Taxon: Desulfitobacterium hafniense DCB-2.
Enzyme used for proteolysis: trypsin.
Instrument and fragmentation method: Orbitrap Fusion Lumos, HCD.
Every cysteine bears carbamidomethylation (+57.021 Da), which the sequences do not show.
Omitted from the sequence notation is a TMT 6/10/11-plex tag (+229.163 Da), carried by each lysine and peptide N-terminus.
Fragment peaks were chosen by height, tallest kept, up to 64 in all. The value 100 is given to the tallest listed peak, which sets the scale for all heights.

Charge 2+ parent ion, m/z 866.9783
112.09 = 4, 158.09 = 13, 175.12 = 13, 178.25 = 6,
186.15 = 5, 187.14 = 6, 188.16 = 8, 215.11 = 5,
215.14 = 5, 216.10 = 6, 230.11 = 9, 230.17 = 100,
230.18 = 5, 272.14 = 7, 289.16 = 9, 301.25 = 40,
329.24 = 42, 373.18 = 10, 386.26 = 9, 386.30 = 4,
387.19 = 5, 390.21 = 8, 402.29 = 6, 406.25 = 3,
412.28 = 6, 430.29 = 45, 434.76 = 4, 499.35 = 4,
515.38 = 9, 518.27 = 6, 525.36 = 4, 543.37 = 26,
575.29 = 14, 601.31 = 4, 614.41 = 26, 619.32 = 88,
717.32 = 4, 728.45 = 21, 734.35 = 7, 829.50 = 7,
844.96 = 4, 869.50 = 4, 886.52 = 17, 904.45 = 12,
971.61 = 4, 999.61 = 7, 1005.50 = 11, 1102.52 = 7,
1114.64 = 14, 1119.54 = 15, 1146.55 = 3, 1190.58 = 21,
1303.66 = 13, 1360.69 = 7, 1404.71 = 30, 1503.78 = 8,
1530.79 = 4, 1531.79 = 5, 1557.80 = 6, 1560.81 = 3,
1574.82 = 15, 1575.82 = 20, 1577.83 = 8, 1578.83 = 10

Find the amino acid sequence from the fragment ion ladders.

Precursor at m/z 866.9783 and 2+, hence neutral mass 1731.942 Da.

y ions in order from the C-terminus, measured from water plus a proton (19.018):
y1 175.12: +156.10 = R
y ion 289.16: +114.04 = tentatively N, or G + G
y ion 390.21: +101.05 = T
y ion 518.27: +128.06 = Q
y ion 619.32: +101.05 = T
y ion 734.35: +115.03 = D
y ion 904.45: +170.10 = a mass that would fit A + V, or G + L/I
y ion 1005.50: +101.05 = T
y ion 1119.54: +114.04 = N
y ion 1190.58: +71.04 = A
y ion 1303.66: +113.08 = L/I
y ion 1404.71: +101.05 = T
From the last y ion to the whole peptide (MH+): 328.24 = V with the terminal +229.16

The b series goes from the N-terminus, and its starting value is a proton (1.007):
b1 329.24: +328.23 = V with the terminal +229.16
b2 430.29: +101.05 = T
b3 543.37: +113.08 = L/I
b4 614.41: +71.04 = A
b5 728.45: +114.04 = N
b6 829.50: +101.05 = T
b7 886.52: +57.02 = G
b8 999.61: +113.09 = L/I
b9 1114.64: +115.03 = D

Reading, N- to C-terminus: VTLANTGLDTQT(114.04 Da)R (unresolved stretches are given as masses). Any L could be I.

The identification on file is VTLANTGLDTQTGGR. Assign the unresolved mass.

GG weighs 114.043, for the gap of 114.04.
The peptide's calculated mass is 1731.932 Da.

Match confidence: firm, 99%
Ions assigned: 112.09 (immonium R-NH3); 158.09 (y1-NH3); 175.12 (y1); 187.14 (TL-CO internal); 215.11 (y2-NH3); 215.14 (TL internal); 216.10 (NT internal); 230.11 (TQ internal); 230.17 (intact tag); 272.14 (y3-NH3); 289.16 (y3); 301.25 (a1); 329.24 (b1); 373.18 (y4-NH3); 387.19 (TGLD internal); 390.21 (y4); 402.29 (a2); 412.28 (b2-H2O); 430.29 (b2); 515.38 (a3); 518.27 (y5); 525.36 (b3-H2O); 543.37 (b3); 601.31 (y6-H2O); 614.41 (b4); 619.32 (y6); 717.32 (y7-NH3); 728.45 (b5); 734.35 (y7); 829.50 (b6); 869.50 (b7-NH3); 886.52 (b7); 904.45 (y9); 971.61 (a8); 999.61 (b8); 1005.50 (y10); 1102.52 (y11-NH3); 1114.64 (b9); 1119.54 (y11); 1190.58 (y12); 1303.66 (y13); 1404.71 (y14)